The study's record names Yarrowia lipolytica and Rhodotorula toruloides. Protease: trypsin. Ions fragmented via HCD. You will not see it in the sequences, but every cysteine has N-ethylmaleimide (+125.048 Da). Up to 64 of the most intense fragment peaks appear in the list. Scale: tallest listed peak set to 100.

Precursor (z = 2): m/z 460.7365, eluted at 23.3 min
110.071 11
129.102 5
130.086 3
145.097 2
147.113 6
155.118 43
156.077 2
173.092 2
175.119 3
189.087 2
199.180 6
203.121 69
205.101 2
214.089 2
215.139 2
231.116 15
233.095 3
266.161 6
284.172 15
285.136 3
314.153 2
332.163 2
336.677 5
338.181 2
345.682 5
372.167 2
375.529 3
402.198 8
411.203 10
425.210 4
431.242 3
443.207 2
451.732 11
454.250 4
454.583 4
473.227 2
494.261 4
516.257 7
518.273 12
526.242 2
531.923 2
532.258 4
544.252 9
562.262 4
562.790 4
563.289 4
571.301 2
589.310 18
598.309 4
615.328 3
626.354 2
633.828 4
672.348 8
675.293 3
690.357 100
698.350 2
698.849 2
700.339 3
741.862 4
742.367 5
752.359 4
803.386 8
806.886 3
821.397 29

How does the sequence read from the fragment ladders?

With m/z 460.7365 and charge 2+, the precursor has a neutral mass of 919.458 Da.

The y series goes from the C-terminus, and its starting value is water plus a proton (19.018):
y1 147.113: +128.095 = K
y2 284.172: +137.059 = H
y3 431.242: +147.070 = F
y4 518.273: +87.031 = S
y5 589.310: +71.037 = A
y6 690.357: +101.047 = T
y7 821.397: +131.040 = M
Remainder from the last y ion to MH+: 99.07 = V

b ladder, starting at 1.007 for a proton, read from the N-terminus:
b2 231.116: +230.109 = possibly E + T, or M + V (order not shown)
b3 332.163: +101.047 = T

Peptide match VMTASFHK; calc. mass 919.459 Da.

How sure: 99%
Assigned peaks:
- 147.11: y1
- 284.17: y2
- 431.24: y3
- 518.27: y4
- 589.31: y5
- 690.36: y6
- 345.68: y6 2+
- 821.40: y7
- 411.20: y7 2+
- 231.12: b2
- 332.16: b3
- 129.10: y1-H2O
- 130.09: y1-NH3
- 266.16: y2-H2O
- 571.30: y5-H2O
- 672.35: y6-H2O
- 336.68: y6-H2O 2+
- 803.39: y7-H2O
- 402.20: y7-H2O 2+
- 314.15: b3-H2O
- 203.12: a2
- 451.73: prec-H2O 2+
- 145.10: int TA-CO
- 173.09: int TA
- 205.10: int MT-CO
- 233.10: int MT
- 285.14: int FH
- 372.17: int SFH
- 443.21: int ASFH
- 110.07: immonium H